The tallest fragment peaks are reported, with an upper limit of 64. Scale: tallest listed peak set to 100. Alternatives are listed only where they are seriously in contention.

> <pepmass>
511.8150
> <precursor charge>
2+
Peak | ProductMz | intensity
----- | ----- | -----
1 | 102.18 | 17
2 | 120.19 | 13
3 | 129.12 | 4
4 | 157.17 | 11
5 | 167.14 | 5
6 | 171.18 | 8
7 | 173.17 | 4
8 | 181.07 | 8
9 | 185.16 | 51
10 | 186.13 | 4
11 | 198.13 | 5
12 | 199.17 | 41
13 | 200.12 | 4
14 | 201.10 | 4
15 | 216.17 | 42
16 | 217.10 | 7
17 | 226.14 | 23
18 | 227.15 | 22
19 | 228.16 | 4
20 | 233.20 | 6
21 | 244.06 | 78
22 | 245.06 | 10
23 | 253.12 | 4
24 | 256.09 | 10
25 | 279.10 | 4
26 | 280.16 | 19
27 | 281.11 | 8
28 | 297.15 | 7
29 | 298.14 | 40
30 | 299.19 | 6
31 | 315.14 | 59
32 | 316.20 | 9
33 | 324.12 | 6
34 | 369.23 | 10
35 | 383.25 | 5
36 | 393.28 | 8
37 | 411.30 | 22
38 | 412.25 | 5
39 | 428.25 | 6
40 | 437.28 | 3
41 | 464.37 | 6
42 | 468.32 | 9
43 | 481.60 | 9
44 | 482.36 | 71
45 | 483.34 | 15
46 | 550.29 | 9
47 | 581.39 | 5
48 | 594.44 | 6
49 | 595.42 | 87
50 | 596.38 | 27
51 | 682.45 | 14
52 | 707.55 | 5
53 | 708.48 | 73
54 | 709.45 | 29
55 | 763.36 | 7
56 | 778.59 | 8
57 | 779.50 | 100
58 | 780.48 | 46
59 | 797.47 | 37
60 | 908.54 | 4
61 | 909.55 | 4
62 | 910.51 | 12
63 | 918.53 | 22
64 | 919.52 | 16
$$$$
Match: NEALIALLR[Label:13C(6)15N(4)]
Confidence: 99%
PTMs: a heavy SILAC label on R9
Formula: C39[13C]6H81N9[15N]4O13
Protein match: Plastin-2 (LCP1, P13796)
Residues the ladder does not order: none
Fragment annotation: 167.14 -> y1-H2O+; 185.16 -> y1+; 216.17 -> a2+; 226.14 -> b2-H2O+; 244.06 -> b2+; 280.16 -> y2-H2O+; 297.15 -> b3-H2O+; 298.14 -> y2+ or b3-NH3+; 315.14 -> b3+; 393.28 -> y3-H2O+; 411.30 -> y3+; 412.25 -> y3+ M+1; 428.25 -> b4+; 464.37 -> y4-H2O+; 482.36 -> y4+; 483.34 -> y4+ M+1; 594.44 -> b6-H2O+; 595.42 -> y5+; 596.38 -> y5+ M+1; 707.55 -> b7-H2O+; 708.48 -> y6+; 709.45 -> y6+ M+1; 779.50 -> y7+; 780.48 -> y7+ M+1; 908.54 -> y8+

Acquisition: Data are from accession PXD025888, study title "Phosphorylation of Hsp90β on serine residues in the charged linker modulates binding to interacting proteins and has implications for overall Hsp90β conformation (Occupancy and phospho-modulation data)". Sample: Homo sapiens. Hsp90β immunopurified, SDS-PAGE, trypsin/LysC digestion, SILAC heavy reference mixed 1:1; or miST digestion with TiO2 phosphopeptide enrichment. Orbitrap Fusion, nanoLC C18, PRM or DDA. The mass spectrometer was Orbitrap Fusion. Fragment m/z values are accurate only to about 0.5.